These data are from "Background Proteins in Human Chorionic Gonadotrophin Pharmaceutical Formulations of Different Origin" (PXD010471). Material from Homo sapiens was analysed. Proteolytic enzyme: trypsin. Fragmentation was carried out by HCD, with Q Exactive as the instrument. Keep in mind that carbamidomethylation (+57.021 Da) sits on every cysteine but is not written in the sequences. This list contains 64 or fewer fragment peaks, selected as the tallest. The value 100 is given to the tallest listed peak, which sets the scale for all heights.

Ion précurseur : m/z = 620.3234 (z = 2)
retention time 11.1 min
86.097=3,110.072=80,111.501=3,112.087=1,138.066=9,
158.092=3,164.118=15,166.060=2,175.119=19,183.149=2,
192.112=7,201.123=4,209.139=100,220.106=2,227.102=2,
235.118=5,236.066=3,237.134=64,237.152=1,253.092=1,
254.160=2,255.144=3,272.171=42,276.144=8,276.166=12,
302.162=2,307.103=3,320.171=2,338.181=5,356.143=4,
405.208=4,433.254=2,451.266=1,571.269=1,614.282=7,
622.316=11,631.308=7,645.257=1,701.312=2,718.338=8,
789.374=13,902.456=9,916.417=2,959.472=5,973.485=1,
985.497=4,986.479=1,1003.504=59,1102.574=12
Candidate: HVTLASPEETR [almost certain, 99%]
Chemical formula: C52H86N16O19
Calculated monoisotopic mass: 1238.6255 Da
Mass error: +5.4 ppm
Backbone bonds with an ion: 9 of 10
Protein's organism: Homo sapiens
Observed mass: 1238.632 Da
Fragment assignments: imm L/I (86.097), imm H (110.072), imm R-NH3 (112.087), y1-NH3 (158.092), y1 (175.119), int. VT (201.123), a2 (209.139), int. PE (227.102), b2 (237.134), y2 (276.166), b3-H2O (320.171), b3 (338.181), int. PEE (356.143), y3 (405.208), b4-H2O (433.254), b4 (451.266), y5-NH3 (614.282), y5 (631.308), y6-NH3 (701.312), y6 (718.338), y7 (789.374), y8 (902.456), y9-H2O (985.497), y9-NH3 (986.479), y9 (1003.504), y10 (1102.574)